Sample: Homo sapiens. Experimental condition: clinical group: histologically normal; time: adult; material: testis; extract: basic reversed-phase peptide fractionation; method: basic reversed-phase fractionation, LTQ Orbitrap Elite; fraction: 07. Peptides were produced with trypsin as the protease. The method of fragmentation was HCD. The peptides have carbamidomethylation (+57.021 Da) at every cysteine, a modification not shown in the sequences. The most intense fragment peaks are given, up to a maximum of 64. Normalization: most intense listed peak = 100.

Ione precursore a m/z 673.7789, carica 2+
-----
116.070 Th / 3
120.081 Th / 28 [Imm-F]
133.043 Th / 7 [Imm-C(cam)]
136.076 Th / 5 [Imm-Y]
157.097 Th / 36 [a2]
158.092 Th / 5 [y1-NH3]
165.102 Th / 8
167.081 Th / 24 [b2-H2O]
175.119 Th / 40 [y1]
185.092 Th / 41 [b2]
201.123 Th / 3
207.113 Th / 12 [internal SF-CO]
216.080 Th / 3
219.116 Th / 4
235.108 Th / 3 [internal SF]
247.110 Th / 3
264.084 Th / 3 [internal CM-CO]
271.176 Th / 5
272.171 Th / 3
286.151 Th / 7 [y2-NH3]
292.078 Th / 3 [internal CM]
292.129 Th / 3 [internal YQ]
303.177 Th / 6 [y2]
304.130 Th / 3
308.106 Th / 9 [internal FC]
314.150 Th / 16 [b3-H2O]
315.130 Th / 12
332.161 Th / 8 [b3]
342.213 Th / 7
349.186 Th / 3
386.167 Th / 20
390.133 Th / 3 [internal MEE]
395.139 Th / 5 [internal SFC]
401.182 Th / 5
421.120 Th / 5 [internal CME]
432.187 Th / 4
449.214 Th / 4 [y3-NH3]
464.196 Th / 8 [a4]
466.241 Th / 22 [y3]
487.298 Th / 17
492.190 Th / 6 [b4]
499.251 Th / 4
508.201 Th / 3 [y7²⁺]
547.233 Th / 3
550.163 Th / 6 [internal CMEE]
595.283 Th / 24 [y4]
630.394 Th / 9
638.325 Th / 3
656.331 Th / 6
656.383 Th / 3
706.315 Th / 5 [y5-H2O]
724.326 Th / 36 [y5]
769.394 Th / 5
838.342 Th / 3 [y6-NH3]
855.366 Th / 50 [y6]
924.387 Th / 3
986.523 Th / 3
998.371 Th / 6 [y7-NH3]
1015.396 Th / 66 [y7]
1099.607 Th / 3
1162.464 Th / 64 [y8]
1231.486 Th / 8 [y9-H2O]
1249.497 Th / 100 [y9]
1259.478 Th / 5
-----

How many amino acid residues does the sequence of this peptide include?
A total of 10 residues.

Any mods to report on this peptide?
Nope.

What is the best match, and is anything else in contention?
PSFCMEEYQR [very high]